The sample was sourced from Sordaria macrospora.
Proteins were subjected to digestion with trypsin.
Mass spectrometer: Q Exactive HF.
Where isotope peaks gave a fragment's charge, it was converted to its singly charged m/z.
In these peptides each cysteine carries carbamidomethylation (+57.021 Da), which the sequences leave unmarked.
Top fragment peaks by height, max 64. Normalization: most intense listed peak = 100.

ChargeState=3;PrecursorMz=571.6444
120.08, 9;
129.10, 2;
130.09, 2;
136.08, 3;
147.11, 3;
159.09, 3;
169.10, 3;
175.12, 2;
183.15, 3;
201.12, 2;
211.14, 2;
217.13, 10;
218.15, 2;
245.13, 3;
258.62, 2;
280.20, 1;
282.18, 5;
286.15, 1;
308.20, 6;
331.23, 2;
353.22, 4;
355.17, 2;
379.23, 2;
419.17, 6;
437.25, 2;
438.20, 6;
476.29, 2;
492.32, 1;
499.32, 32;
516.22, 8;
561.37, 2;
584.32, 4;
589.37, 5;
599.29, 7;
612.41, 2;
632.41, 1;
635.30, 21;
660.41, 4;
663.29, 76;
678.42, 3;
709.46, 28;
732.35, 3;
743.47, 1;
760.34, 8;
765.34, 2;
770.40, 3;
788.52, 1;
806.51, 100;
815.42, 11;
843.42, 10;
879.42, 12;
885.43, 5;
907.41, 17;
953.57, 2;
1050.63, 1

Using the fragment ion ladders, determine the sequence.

The uncharged mass of the precursor at m/z 571.6444 (3+) is 1711.911 Da.

With water plus a proton (19.018) as the starting point, the y ladder from the C-terminus reads:
y1 147.11: +128.09 = K
y2 218.15: +71.04 = A
y3 331.23: +113.08 = L/I
y5 499.32: +168.09 = a gap (could be A + P, in either order)
y6 612.41: +113.09 = L/I
y7 709.46: +97.05 = P
y8 806.51: +97.05 = P
y9 953.57: +147.06 = F
y10 1050.63: +97.06 = P
What is left from the last y ion to MH+: 662.29 = a stretch that the mass alone does not identify

From a start of one proton (1.007), the b ions read from the N-terminal end:
b(n) 419.17: +418.16 = a stretch that the mass alone does not identify
b(n) 516.22: +97.05 = P
b(n) 663.29: +147.07 = F
b(n) 760.34: +97.05 = P
b(n) 907.41: +147.07 = F

Partial sequence: {418.16}PFPFPPL{168.09}LAK. Any L could be I.

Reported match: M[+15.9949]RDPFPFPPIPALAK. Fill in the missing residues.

- M[+15.9949]RD: calculated 418.163, observed 418.16
- PA: calculated 168.090, observed 168.09
The peptide's calculated mass is 1711.912 Da.

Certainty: 0.99
Explained peaks: y1 (147.11), y2 (218.15), y3 (331.23), y5 (499.32), y6 (612.41), y7 (709.46), y8 (806.51), y9 (953.57), y10 (1050.63), b3 (419.17), b4 (516.22), b4²⁺ (258.62), b5 (663.29), b6 (760.34), b7 (907.41), y1-H2O (129.10), y1-NH3 (130.09), y2-NH3 (201.12), b3-CH4SO (355.17), b7-CH4SO (843.42), b10-NH3²⁺ (599.29), a5 (635.30), a6 (732.35), a7 (879.42), int PA (169.10), int PI-CO (183.15), int PI (211.14), int PF-CO (217.13), int PF (245.13), int IPA (282.18), int PPI (308.20), int PALA (353.22), int PIPA (379.23), int PPIPA (476.29), int PIPAL (492.32), int PPIPAL (589.37), F immonium (120.08)